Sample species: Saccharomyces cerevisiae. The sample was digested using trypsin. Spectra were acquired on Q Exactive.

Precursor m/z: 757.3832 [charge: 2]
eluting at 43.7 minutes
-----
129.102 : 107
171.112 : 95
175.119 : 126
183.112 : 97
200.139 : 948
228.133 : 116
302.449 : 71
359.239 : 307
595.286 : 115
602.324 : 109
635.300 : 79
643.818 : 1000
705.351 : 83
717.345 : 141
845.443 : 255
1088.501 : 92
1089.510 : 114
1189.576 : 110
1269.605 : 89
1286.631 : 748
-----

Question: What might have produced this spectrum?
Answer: NLPTNEKDQDAIR, probability 99%

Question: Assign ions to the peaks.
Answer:
175.119 → y1+
200.139 → a2+
228.133 → b2+
359.239 → y3+
595.286 → y10++
602.324 → y5+
635.300 → y11-NH3++
643.818 → y11++
717.345 → y6+
845.443 → y7+
1189.576 → y10+
1269.605 → y11-NH3+
1286.631 → y11+

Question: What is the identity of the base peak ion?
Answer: The peak at m/z 643.818 is y11++: the last 11 residues (PTNEKDQDAIR), charge 2+.

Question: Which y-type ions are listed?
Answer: y1, y3, y5, y6, y7, y10 and y11.